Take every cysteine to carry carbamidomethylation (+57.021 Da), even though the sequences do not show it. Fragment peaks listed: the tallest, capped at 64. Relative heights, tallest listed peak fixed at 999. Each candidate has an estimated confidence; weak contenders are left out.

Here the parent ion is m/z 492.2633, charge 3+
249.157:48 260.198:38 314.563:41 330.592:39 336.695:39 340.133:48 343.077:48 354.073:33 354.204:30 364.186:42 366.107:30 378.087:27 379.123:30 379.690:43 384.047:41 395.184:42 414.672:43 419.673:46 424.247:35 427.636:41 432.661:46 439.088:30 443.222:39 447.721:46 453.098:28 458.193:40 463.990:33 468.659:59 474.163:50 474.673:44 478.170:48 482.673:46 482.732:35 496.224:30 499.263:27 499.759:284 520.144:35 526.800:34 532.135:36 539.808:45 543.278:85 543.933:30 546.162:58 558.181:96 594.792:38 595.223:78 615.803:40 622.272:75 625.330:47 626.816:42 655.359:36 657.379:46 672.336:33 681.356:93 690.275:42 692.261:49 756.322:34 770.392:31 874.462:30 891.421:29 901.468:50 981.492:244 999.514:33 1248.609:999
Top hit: LIYSPNDNNRIR
Chance of being right: 0.99
Modifications: none | Molecular formula: C63H103N21O20 | Theoretical neutral mass: 1473.7688 Da | Error: -0.5 ppm | Explained intensity: 48% | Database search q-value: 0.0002 | Source protein: TonB-dependent outer membrane channel HutA (hutA, A0A0H3CA06) | Taxon: Caulobacter vibrioides | Order taken from the database: N6-D7, N8-R12
Assignments:
mz,ion
1248.609,y10
499.759,y8++
981.492,y8-NH3
681.356,y11++
543.278,y9++
901.468,y7
364.186,int IYS
615.803,y10-H2O++
336.695,y5++
655.359,y5-NH3
672.336,y11-H2O++
770.392,y6-NH3

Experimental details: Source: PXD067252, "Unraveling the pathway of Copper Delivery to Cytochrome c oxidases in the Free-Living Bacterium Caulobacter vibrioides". In terms of species, the sample is from Caulobacter vibrioides NA1000. Washed cell pellets lysed by pressure disruption with 0.01% SDS; FASP with DTT/iodoacetamide and overnight trypsin digestion; nanoElute C18 25 cm nano-LC coupled to timsTOF Pro, DDA-PASEF, Mascot search. Recorded for this sample: strain: NA1000; material: whole cells. Proteins were digested with trypsin. The instrument was timsTOF Pro.